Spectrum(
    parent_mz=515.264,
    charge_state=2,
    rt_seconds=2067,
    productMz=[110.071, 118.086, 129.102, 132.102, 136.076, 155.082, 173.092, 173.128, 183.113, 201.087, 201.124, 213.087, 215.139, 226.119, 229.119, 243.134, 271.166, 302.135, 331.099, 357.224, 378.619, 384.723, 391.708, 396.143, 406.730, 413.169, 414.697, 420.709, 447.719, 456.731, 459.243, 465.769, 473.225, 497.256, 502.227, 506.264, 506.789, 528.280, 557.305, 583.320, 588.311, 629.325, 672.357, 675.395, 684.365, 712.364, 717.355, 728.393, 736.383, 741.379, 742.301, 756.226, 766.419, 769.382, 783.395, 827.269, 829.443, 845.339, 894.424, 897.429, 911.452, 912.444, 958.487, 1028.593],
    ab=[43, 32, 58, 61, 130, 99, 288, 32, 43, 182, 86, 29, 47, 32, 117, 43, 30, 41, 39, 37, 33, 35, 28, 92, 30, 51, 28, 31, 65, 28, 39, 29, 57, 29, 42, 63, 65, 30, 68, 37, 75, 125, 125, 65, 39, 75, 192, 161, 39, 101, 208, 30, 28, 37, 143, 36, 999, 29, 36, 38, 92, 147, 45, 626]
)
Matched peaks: y1 (118.086) | a2 (173.092) | internal-TV-CO (173.128) | internal-TV-H2O (183.113) | b2 (201.087) | internal-TV (201.124) | y2-H2O (229.119) | b3 (302.135) | internal-TVR (357.224) | b8-H2O++ (447.719) | y4 (473.225) | parent-H2O++ (506.264) | b5 (557.305) | y5 (629.325) | y6 (728.393) | b7 (783.395) | y7 (829.443) | b8-H2O (894.424) | b8 (912.444) | y8 (958.487)
Proposed sequence: AETVRPEEV (confident)
Modifications: none; Molecular formula: C43H72N12O17; Calculated monoisotopic mass: 1028.5138 Da; Share of listed intensity explained: 47%; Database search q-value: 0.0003; Protein's organism: Homo sapiens

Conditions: The analysed material came from Homo sapiens. Sample details: material: primary tumor tissue (large intestine); clinical group: colorectal adenocarcinoma; extract: HLA class I peptides (W6/32 immunoprecipitation). The analysis was done without digesting the sample with a protease. The measurements were made on Orbitrap Ascend.